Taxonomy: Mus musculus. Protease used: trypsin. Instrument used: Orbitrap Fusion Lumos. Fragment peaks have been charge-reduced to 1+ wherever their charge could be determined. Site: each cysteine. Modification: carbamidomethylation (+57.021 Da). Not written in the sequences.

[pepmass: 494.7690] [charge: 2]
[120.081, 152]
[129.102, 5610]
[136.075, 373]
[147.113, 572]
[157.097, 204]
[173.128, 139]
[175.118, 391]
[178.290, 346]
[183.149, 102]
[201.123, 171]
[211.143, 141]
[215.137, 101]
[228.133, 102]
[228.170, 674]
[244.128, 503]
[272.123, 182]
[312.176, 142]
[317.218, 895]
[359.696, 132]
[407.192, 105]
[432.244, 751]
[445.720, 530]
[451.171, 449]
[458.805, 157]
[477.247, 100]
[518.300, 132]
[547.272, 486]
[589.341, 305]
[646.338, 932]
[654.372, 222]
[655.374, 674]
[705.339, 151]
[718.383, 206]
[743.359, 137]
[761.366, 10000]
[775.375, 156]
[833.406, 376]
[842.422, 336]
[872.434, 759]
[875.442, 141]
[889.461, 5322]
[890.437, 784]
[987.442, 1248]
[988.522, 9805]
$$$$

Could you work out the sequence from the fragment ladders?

The precursor is at m/z 494.7690, its charge is 2+, and its neutral mass is 987.523 Da.

Take water plus a proton (19.018) as the start and read the y series from the C-terminus:
y1 147.113: +128.095 = K
y3 317.218: +170.105 = tentatively A + V, or G + L/I, order unknown
y4 432.244: +115.026 = D
y5 547.272: +115.028 = D
y6 646.338: +99.066 = V
y7 761.366: +115.028 = D
y8 889.461: +128.095 = K
MH+ exceeds the last y ion by 99.07, corresponding to V

b ladder as read from the N-terminus, with a proton (1.007) as the base:
b2 228.170: +227.163 = tentatively K + V, order unknown
b? 842.422: +614.252 = a gap, left open
From the final b ion to the full peptide (MH+, water subtracted): 128.10 = K

The steps fix VKDVDD[170.105 Da]K, where a mass stands for residues that they leave open.

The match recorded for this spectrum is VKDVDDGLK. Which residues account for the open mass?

GL weighs 170.106, for the gap of 170.105.
Peptide mass: 987.524 Da (calculated).

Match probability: 99%
Fragment matches:
147.113  y1+
317.218  y3+
432.244  y4+
547.272  y5+
646.338  y6+
761.366  y7+
889.461  y8+
228.170  b2+
842.422  b8+
129.102  y1-H2O+
743.359  y7-H2O+
872.434  y8-NH3+
211.143  b2-NH3+
244.128  KD internal